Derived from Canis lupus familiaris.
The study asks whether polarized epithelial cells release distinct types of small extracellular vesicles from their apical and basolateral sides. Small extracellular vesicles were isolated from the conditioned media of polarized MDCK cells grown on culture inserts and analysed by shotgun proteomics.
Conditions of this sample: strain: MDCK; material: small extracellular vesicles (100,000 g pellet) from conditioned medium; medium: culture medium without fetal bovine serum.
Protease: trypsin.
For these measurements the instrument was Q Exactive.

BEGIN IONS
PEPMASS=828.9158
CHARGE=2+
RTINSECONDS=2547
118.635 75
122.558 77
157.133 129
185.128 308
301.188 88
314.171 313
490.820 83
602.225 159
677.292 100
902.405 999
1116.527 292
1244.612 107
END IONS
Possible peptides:
#1 ALEVQTLPQTC(+57.02)DGPK (secure)
Modified residues: carbamidomethylation on C11; Molecular formula: C70H117N19O25S; Monoisotopic mass: 1655.8189 Da; Share of listed intensity explained: 87%; Cleavages seen: 6 of 14; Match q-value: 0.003; Observed mass: 1655.817 Da; Order not fixed by the main ion series: A1-L2, V4-Q5, T6-L7, P8-Q9, T10-D12, G13-K15
Fragment matches:
902.41 y8
314.17 b3
185.13 b2
1116.53 y10
602.23 int. PQTC(+57.02)D
157.13 a2
677.29 y6
301.19 y3